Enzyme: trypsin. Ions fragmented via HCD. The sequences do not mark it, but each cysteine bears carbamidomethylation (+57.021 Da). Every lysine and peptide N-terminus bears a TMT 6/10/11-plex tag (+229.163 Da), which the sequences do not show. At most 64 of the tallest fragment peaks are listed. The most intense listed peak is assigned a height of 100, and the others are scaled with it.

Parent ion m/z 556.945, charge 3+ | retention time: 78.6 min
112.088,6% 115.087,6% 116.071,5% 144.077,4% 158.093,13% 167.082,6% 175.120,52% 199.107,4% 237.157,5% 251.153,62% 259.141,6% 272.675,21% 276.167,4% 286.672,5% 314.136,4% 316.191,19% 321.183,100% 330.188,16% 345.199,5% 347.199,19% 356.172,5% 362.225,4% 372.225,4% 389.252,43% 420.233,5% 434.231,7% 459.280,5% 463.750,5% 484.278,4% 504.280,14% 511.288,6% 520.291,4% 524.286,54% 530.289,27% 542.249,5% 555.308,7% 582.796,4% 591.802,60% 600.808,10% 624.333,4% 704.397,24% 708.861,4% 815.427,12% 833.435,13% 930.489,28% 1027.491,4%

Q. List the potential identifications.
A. DRAS[+79.9663]PESLDLTR (confidence 0.99)

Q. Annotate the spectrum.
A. 112.088: immonium R-NH3, 158.093: y1-NH3, 175.120: y1, 251.153: b2^2, 259.141: y2-NH3, 276.167: y2, 286.672: b3^2, 314.136: internal-PES, 321.183: b4-H3PO4^2, 345.199: b1, 372.225: y3-NH3, 389.252: y3, 434.231: b6-H3PO4^2, 484.278: b2-NH3, 504.280: y4, 524.286: parent-H3PO4^3, 542.249: internal-PESLD, 555.308: b3-NH3, 591.802: b9-H3PO4^2, 704.397: y6, 815.427: y7-H2O, 833.435: y7, 930.489: y8

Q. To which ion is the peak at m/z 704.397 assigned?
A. The peak at m/z 704.397 belongs to y6, i.e. the last 6 residues (SLDLTR), charge 1+.

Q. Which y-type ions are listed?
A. y1, y2, y3, y4, y6, y7 and y8.

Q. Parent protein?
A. Prospero homeobox protein 1 (Prox1, P48437), residues 508 to 519.